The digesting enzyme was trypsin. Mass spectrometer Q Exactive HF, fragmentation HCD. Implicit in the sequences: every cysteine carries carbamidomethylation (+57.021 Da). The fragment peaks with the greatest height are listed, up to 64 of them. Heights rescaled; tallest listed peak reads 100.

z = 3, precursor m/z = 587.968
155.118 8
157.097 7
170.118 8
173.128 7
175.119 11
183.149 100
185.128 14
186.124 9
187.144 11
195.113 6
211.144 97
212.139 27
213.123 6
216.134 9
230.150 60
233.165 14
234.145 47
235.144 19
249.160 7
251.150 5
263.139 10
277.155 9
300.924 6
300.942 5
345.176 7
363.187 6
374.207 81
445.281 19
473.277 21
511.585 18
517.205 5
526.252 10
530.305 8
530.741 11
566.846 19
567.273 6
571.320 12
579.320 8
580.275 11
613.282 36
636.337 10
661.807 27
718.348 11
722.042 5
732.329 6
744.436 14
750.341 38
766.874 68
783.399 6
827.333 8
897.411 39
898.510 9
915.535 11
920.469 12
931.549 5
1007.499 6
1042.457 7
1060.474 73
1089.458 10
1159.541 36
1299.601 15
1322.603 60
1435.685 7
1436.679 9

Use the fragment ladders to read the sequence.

With m/z 587.968 and charge 3+, the precursor has a neutral mass of 1760.882 Da.

y series, read from the C-terminus, beginning at water plus a proton (19.018):
y2 234.145: +215.127 = a gap consistent with K + S
y3 363.187: +129.042 = E
y4 526.252: +163.065 = Y
y5 613.282: +87.030 = S
y6 750.341: +137.059 = H
y7 897.411: +147.070 = F
y8 1060.474: +163.063 = Y
y9 1159.541: +99.067 = V
y10 1322.603: +163.062 = Y
y11 1435.685: +113.082 = L/I
How far from the last y ion to MH+? 326.20 = a gap of unknown composition

Combined: (326.20 Da)LYVYFHSYE(215.127 Da). These steps give only the mass of each gap. Read L as L or I.

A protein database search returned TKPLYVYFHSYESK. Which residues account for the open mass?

326.20 = TKP (calculated 326.195)
215.127 = SK (calculated 215.127)
Its calculated mass is 1760.877 Da, and the precursor gives 1760.882.

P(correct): 99%
Fragment annotation: 183.149 is int. PL-CO, 211.144 is int. PL, 212.139 is b2-H2O+, 213.123 is b2-NH3+, 216.134 is y2-H2O+, 230.150 is b2+, 234.145 is y2+, 235.144 is int. YV-CO, 249.160 is int. LY-CO, 263.139 is int. YV, 277.155 is int. LY, 345.176 is y3-H2O+, 363.187 is y3+, 374.207 is int. PLY, 473.277 is int. PLYV, 511.585 is y12+++, 517.205 is int. HSYE, 526.252 is y4+, 530.741 is y8++, 580.275 is y9++, 613.282 is y5+, 636.337 is int. PLYVY, 661.807 is y10++, 718.348 is y11++, 732.329 is y6-H2O+, 750.341 is y6+, 766.874 is y12++, 897.411 is y7+, 1042.457 is y8-H2O+, 1060.474 is y8+, 1159.541 is y9+, 1322.603 is y10+, 1435.685 is y11+, 1436.679 is y11+ 13C